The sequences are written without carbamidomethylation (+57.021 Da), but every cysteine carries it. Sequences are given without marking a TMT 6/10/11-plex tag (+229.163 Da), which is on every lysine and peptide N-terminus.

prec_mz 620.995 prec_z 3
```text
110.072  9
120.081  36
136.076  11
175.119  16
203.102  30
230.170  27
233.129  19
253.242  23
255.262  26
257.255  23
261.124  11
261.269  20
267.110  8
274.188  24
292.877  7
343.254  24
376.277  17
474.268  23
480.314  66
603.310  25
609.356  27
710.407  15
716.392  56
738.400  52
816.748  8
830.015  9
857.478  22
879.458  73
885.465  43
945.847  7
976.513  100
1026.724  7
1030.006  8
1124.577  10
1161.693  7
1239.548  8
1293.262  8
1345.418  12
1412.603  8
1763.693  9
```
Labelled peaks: y_1+ +R (175.119); y_2+ +V (274.188); y_4+ +AE (474.268); y_5+ +E (603.310); y_6+ +L (716.392); y_7+ +Y (879.458); y_8+ +P (976.513); b_1+ +L (343.254); b_2+ +H (480.314); b_3+ +E (609.356); b_4+ +E (738.400); b_5+ +F (885.465); a_4+ (710.407); a_5+ (857.478); internal-PY-CO (233.129); internal-PY (261.124); internal-HE (267.110); imm H (110.072); imm F (120.081); imm Y (136.076); tag ion (230.170)
Sequences that fit:
  LHEEFPYLEAEVR | 0.99
Modified residues: only the fixed ones | Formula: C83[13C]4H130N19[15N]O25 | Calculated mass: 1859.9621 Da | Explained intensity: 73% | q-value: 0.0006 | Protein match: Glycerol-3-phosphate dehydrogenase (MGAL_10B063927, A0A8B6FJG6) | Taxon: Mytilus galloprovincialis

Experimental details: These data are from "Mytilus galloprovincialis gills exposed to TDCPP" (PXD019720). The origin of the sample is Mytilus galloprovincialis. The sample: run type: fraction series; material: gills; mixed conditions: control, solvent control (acetone) and TDCPP 10 µg/L at 7 and 28 days; extract: high pH reversed-phase peptide fraction; fraction: fraction 3. The protease used was trypsin. What were the spectra measured on? LTQ Orbitrap Elite.